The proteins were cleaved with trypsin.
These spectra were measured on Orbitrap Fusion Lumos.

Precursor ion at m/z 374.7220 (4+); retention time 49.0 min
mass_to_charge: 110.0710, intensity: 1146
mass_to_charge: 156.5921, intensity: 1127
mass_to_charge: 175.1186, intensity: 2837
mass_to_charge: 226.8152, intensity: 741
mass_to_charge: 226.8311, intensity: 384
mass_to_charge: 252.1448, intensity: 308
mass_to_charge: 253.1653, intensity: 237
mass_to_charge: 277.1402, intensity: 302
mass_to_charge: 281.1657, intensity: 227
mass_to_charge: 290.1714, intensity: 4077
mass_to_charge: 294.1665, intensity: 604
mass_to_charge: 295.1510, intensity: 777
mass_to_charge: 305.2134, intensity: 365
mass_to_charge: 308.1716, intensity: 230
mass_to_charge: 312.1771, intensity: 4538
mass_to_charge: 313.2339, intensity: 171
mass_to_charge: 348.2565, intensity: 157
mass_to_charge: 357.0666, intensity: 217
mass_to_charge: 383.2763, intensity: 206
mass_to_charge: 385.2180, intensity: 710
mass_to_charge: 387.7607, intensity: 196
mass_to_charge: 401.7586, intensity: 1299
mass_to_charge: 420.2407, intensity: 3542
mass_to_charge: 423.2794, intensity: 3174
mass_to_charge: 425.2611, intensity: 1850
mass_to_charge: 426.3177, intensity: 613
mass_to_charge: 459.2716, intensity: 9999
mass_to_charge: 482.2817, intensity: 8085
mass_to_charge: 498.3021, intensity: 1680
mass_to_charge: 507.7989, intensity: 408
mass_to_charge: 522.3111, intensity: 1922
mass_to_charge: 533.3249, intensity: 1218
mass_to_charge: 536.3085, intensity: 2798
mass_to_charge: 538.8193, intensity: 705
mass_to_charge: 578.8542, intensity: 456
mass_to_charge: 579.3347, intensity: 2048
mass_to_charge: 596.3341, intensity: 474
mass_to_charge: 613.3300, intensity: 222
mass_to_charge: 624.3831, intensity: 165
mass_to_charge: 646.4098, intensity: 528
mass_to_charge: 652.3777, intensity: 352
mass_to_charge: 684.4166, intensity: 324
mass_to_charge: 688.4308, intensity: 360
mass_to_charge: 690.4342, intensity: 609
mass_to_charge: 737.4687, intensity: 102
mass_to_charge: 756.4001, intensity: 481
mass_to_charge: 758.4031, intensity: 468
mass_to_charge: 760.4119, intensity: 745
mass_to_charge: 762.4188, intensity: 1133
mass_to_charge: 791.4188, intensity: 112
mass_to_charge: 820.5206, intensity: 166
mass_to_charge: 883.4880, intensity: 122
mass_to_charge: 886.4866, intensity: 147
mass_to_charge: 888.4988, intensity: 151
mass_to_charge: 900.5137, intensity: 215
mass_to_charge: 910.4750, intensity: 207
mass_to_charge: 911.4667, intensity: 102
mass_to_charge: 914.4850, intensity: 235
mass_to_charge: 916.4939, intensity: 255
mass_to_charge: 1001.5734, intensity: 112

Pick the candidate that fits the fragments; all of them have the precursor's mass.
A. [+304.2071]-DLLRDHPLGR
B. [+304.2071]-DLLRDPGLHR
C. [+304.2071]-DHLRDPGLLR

B.

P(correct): 99%
Peak identities: imm H (110.0710); y2^2 (156.5921); y1 (175.1186); y5^2 (290.1714); y2-H2O (294.1665); y2-NH3 (295.1510); tag ion (305.2134); int GLH (308.1716); y2 (312.1771); int LLR (383.2763); int LRD (385.2180); b4^2 (401.7586); b1 (420.2407); y3 (425.2611); b5^2 (459.2716); y4 (482.2817); int LLRD (498.3021); b6^2 (507.7989); b2 (533.3249); b7^2 (536.3085); y9^2 (538.8193); y5 (579.3347); b3 (646.4098); b9-H2O^2 (652.3777); b5-NH3 (900.5137)